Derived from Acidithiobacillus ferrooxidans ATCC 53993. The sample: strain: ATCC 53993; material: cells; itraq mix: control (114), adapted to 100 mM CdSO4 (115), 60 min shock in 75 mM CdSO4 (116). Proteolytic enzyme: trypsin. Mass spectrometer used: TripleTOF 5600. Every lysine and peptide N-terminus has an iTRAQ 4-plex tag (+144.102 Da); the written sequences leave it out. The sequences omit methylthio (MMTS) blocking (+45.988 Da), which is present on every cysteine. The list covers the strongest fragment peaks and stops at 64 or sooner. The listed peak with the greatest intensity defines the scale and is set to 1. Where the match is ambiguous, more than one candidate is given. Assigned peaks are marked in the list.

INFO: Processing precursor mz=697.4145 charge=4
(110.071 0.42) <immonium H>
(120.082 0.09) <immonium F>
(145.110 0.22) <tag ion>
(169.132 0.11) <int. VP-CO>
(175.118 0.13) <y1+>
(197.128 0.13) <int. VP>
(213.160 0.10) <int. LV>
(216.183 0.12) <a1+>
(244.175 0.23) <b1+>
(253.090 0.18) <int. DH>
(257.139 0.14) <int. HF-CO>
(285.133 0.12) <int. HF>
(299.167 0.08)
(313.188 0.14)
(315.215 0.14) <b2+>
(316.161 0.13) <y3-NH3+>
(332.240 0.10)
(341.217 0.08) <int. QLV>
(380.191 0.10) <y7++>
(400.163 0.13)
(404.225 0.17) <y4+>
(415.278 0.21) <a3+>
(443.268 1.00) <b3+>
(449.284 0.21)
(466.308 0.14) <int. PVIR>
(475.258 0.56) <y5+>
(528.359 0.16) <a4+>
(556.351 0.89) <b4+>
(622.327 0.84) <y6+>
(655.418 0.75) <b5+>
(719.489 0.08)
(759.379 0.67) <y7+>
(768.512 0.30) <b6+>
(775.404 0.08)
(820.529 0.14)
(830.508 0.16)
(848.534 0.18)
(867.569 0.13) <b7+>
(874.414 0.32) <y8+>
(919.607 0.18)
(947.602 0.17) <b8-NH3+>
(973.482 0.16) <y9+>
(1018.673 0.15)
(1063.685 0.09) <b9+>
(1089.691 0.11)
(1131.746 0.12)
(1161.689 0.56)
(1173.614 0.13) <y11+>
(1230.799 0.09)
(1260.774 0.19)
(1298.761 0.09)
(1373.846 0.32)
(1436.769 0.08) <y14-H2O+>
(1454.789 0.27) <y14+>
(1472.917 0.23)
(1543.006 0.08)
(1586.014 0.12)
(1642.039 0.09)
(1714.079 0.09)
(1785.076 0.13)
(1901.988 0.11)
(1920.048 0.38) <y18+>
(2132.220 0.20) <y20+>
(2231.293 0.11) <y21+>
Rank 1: VAQLVLVPVIRPAITVVDHFAASAR
Estimated confidence: high, 99%
Not ruled out: none close
Elemental formula: C126[13C]3H216N35[15N]O32; Mass error: -5.9 ppm; Bonds covered: 17 of 24; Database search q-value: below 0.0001; Organism: Acidithiobacillus ferrooxidans; Neutral mass: 2785.629 Da